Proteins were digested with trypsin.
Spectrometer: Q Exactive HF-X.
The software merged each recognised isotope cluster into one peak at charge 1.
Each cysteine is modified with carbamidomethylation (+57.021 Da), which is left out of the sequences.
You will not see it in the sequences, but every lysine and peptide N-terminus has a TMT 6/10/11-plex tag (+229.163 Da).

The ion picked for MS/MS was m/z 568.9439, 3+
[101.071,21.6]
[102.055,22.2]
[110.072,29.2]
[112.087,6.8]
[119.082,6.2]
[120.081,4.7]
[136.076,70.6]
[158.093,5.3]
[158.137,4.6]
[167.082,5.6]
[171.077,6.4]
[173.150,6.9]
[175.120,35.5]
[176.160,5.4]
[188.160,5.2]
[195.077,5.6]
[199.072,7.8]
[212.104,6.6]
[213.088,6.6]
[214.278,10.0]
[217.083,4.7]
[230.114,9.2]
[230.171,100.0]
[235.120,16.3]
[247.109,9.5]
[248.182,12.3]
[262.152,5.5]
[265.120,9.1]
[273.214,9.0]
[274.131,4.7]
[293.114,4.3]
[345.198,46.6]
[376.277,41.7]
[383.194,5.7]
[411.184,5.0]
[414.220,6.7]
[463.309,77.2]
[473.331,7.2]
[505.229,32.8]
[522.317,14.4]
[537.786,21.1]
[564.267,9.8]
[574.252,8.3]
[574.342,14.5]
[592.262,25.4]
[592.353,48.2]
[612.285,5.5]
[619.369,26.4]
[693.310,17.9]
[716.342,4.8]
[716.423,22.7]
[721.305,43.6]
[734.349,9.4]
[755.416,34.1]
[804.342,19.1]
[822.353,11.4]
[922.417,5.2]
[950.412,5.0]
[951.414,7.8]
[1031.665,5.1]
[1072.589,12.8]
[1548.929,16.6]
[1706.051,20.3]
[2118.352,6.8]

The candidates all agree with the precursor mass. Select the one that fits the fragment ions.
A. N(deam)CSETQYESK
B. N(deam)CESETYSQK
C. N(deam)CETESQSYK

Select A (N(deam)CSETQYESK).

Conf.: 99%
Annotation: 376.277 -> y1 | 463.309 -> y2 | 592.353 -> y3 | 755.416 -> y4 | 345.198 -> b1 | 505.229 -> b2 | 592.262 -> b3 | 721.305 -> b4 | 822.353 -> b5 | 950.412 -> b6 | 574.342 -> y3-18 | 574.252 -> b3-18 | 804.342 -> b5-18 | 564.267 -> a3 | 693.310 -> a4 | 922.417 -> a6 | 199.072 -> int(SE-18) | 212.104 -> int(TQ-18) | 217.083 -> int(SE) | 230.114 -> int(TQ) | 265.120 -> int(YE-28) | 293.114 -> int(YE) | 101.071 -> Q immonium | 102.055 -> E immonium | 136.076 -> Y immonium | 230.171 -> intact tag